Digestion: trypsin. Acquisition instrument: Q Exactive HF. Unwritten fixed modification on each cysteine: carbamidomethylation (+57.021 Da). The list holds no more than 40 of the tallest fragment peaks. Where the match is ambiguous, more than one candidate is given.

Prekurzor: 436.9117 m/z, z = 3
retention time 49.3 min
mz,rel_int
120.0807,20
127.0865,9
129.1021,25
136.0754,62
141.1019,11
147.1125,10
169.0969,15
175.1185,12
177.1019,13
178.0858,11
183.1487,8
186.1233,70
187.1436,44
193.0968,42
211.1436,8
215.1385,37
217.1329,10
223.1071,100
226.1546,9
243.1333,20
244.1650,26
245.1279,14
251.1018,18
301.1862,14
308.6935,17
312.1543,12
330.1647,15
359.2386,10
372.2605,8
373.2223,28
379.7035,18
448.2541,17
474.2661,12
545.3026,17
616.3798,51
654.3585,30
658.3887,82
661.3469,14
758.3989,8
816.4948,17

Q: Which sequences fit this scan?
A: {"SYLESLPFKPK": "firm, 99%"}

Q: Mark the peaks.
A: 147.11 -> y1+, 244.17 -> y2+, 372.26 -> y3+, 616.38 -> y5+, 308.69 -> y5++, 816.49 -> y7+, 251.10 -> b2+, 129.10 -> y1-H2O+, 226.15 -> y2-H2O+, 223.11 -> a2+, 312.15 -> internal-LES-H2O, 330.16 -> internal-LES, 373.22 -> internal-PFK, 120.08 -> immonium F, 136.08 -> immonium Y

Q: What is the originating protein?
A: Mitogen-activated protein kinase (LOC116289672, A0A6P8H7T1, Actinia tenebrosa), residues 262 to 272.

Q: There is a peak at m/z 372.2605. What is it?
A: Ion: y3+. m/z: 372.2605. Corresponds to the last 3 residues (KPK), charge 1+.